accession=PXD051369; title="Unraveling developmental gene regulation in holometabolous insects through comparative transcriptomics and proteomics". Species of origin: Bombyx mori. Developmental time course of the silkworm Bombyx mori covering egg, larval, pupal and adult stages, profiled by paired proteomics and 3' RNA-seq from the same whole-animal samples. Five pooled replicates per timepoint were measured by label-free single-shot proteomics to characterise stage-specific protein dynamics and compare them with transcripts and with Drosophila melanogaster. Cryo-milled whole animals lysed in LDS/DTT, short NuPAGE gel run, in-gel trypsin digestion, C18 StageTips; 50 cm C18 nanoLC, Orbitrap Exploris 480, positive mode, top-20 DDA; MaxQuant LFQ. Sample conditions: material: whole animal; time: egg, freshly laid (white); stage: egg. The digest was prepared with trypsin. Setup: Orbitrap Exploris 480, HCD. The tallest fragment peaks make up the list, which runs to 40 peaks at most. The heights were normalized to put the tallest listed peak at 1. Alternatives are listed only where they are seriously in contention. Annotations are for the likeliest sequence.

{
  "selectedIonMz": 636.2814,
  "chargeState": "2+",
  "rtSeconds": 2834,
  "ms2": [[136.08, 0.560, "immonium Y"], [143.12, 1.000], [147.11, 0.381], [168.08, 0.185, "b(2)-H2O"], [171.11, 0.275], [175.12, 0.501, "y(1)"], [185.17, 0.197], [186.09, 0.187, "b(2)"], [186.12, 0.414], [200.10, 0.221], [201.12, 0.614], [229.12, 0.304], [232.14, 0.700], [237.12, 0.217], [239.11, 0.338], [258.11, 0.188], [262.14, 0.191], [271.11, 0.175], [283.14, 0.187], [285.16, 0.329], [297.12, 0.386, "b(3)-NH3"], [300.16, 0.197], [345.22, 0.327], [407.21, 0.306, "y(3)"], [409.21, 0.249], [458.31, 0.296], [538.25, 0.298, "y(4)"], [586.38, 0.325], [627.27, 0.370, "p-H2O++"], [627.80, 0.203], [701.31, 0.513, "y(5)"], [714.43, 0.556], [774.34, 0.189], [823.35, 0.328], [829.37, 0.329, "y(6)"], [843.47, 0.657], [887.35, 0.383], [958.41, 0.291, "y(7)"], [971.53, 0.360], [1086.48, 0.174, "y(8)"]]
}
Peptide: QGQEQYMTMR - almost certain
Bond coverage: 7 of 9 | Residues the ladder does not order: Q1-G2, T8-M9